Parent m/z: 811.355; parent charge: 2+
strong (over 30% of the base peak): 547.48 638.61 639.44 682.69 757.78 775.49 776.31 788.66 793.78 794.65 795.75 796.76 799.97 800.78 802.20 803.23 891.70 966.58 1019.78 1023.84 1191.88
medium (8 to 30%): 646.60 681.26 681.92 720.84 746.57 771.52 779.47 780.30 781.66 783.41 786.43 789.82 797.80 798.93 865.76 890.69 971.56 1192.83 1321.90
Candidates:
#1 WDEGDEDEVSTALR [probable]
Molecular formula: C67H100N18O29
Theoretical neutral mass: 1620.6904 Da
Matched intensity: 24%
Organism: Selaginella moellendorffii
Neutral mass: 1620.695 Da
What each peak is: 802.20: precursor-H2O 2+; 547.48: y5; 1019.78: y9; 1191.88: y11; 775.49: y7; 890.69: y8; 646.60: y6; 1192.83: y11 isotope

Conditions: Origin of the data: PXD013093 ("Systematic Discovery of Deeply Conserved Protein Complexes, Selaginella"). The analysed material came from Selaginella moellendorffii. The sample: run type: fraction series; material: green tissue; extract: native protein extract, size exclusion chromatography; fraction: SEC fraction 26. The protease used was trypsin. The mass spectrometer used for acquisition was Orbitrap Fusion Lumos. Low-resolution MS/MS; allow 0.5 m/z on fragment masses.